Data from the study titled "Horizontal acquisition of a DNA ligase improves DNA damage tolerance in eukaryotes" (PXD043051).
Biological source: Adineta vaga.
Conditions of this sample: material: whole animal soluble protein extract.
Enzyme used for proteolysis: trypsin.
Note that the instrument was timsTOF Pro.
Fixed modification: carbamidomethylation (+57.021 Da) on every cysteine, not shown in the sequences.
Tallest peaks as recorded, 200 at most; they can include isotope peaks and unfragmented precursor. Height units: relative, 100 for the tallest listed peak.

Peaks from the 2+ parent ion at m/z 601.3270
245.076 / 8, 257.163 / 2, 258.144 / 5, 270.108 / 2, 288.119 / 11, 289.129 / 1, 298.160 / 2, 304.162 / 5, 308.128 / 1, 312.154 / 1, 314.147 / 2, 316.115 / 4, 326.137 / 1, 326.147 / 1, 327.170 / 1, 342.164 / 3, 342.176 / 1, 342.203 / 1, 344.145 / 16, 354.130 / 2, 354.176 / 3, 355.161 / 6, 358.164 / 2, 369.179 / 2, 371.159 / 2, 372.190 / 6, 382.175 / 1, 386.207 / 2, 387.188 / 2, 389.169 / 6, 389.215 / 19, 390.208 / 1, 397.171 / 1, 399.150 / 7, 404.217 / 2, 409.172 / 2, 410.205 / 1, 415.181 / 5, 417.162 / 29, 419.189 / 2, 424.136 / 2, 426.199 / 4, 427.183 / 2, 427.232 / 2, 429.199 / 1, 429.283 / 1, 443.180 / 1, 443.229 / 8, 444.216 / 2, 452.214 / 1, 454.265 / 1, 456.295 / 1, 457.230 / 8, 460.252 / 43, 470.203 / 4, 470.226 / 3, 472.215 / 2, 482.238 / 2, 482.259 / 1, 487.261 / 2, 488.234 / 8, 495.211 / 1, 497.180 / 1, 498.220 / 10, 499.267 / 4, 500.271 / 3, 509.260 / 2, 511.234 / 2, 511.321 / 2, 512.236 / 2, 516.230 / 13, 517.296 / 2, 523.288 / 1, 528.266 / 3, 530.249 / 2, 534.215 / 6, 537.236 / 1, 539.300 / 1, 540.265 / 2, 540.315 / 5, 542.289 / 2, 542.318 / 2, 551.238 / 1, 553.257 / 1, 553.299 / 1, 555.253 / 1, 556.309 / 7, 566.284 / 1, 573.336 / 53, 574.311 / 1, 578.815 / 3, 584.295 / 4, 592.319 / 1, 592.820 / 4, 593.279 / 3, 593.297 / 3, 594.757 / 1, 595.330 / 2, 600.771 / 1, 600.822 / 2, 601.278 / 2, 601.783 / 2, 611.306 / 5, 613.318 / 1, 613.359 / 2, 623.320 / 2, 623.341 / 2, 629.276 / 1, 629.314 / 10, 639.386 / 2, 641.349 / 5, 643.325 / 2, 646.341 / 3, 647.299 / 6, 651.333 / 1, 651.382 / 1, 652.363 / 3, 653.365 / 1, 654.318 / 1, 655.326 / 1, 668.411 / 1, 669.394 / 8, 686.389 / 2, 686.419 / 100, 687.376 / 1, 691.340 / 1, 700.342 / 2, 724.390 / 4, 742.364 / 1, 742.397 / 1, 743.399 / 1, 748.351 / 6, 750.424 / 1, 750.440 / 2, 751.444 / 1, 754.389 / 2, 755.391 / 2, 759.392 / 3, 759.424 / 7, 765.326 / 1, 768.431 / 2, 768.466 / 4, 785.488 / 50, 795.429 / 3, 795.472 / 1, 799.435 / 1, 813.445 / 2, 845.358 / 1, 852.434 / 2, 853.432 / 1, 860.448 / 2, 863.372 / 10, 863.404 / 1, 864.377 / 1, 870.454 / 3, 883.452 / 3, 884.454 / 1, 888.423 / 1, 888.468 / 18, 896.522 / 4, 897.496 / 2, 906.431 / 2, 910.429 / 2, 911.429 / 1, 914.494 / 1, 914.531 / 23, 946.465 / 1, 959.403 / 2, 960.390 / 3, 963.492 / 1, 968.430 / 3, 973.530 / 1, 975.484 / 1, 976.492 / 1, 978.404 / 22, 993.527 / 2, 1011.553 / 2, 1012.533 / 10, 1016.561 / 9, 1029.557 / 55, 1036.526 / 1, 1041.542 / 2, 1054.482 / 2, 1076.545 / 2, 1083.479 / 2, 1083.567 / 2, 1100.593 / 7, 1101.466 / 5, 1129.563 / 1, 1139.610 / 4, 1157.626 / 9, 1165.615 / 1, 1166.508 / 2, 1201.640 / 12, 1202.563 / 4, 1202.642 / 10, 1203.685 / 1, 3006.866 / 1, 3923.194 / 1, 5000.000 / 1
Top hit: TADEVLLANQK (0.99)
Molecular formula: C51H88N14O19
Calculated mass: 1200.6350 Da
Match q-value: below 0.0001
Measured neutral mass: 1200.639 Da
Residues whose order the peaks leave open: N9-K11
Explained peaks:
- y3+, 389.215
- y4+, 460.252
- y5+, 573.336
- y6+, 686.419
- y7+, 785.488
- y8+, 914.531
- y9+, 1029.557
- y10+, 1100.593
- b3+, 288.119
- b4+, 417.162
- b5+, 516.230
- b6+, 629.314
- b7+, 742.397
- y2-H2O+, 257.163
- y2-NH3+, 258.144
- y3-NH3+, 372.190
- y4-NH3+, 443.229
- y5-NH3+, 556.309
- y6-NH3+, 669.394
- y7-NH3+, 768.466
- y8-H2O+, 896.522
- y8-NH3+, 897.496
- y9-H2O+, 1011.553
- y9-NH3+, 1012.533
- y10-NH3+, 1083.567
- y10-NH3++, 542.289
- b3-H2O+, 270.108
- b4-H2O+, 399.150
- b5-H2O+, 498.220
- b6-H2O+, 611.306
- b7-H2O+, 724.390
- b8-H2O+, 795.429
- a4+, 389.169
- a5+, 488.234
- precursor-H2O++, 592.319
- precursor+, 1201.640
- DE internal, 245.076
- ANQ internal, 314.147
- ADE internal, 316.115
- DEV-H2O internal, 326.137
- EVL internal, 342.203
- DEV internal, 344.145
- ADEV internal, 415.181
- LANQ internal, 427.232
- DEVL internal, 457.230
- b7+ 13C, 743.399
- precursor+ 13C, 1202.642